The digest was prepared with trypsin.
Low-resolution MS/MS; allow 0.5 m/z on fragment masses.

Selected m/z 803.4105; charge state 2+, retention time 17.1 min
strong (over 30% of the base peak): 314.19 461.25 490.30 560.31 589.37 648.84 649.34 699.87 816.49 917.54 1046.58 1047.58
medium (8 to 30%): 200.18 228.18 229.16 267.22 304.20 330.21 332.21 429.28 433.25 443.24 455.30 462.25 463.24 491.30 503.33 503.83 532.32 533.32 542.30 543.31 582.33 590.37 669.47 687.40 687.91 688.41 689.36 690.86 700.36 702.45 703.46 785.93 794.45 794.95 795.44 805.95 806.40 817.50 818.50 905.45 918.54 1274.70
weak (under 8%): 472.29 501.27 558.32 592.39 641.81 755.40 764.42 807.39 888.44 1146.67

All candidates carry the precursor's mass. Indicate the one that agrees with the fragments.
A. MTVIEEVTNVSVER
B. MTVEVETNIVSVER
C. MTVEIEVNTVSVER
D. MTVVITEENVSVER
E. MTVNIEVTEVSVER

It is B, MTVEVETNIVSVER. Count the b and y ions that match: 7 for A, 13 for B, 9 for C, 7 for D and 10 for E.

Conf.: very high, 99%
Annotated peaks:
490.30  y4
589.37  y5 +V
702.45  y6 +I
816.49  y7 +N
917.54  y8 +T
1046.58  y9 +E
1274.70  y11 +EV
687.40  y12 2+ +V
332.21  b3 +MTV
461.25  b4 +E
560.31  b5 +V
689.36  b6 +E
472.29  y4-H2O
314.19  b3-H2O
443.24  b4-H2O
542.30  b5-H2O
433.25  a4
532.32  a5
304.20  y2 or a3
794.45  precursor-H2O 2+
462.25  b4 isotope
491.30  y4 isotope
590.37  y5 isotope
817.50  y7 isotope
918.54  y8 isotope